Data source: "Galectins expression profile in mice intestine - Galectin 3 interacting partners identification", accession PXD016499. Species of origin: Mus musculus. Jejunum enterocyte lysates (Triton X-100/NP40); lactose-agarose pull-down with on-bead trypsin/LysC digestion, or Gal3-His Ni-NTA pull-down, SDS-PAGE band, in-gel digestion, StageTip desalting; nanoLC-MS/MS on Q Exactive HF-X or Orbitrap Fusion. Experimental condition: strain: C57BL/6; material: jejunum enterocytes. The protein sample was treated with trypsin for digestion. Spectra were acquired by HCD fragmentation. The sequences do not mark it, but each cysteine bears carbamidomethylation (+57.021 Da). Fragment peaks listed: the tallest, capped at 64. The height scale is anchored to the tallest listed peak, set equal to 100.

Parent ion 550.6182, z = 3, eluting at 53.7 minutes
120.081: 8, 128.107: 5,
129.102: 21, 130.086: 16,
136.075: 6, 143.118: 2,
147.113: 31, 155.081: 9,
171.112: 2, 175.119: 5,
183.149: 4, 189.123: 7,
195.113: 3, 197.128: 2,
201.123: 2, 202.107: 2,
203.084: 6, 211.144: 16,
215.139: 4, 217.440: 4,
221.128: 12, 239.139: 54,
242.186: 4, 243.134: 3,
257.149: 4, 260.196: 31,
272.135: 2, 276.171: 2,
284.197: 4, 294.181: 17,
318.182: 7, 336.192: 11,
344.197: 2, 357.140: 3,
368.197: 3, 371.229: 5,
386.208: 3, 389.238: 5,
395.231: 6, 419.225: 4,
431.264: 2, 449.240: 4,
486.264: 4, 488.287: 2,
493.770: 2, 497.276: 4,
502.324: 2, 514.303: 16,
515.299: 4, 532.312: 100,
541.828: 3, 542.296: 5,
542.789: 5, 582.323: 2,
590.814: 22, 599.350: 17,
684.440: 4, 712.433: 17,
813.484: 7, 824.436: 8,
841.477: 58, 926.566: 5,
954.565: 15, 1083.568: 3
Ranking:
#1 DSPGIPPSAGAHQLFR | 90%
Modifications: none
Chemical formula: C73H112N22O22
Mass error: +0.4 ppm
Cleavages seen: 4 of 15
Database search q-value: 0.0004
Protein: Ribosomal protein S6 kinase alpha-1 (Rps6ka1, P18653)
Residues: 351-366
Fragment matches:
590.81 y11 2+
120.08 imm. F
175.12 y1
1083.57 y10
357.14 b4
Further peaks fit a co-eluting peptide: SRLELLELK, charge 2, m/z 550.84; its peaks: y1 147.11, y2 260.20, y3 389.24, b4 486.26, y4 502.32, b5 599.35, b6 712.43, b7 841.48, b8 954.57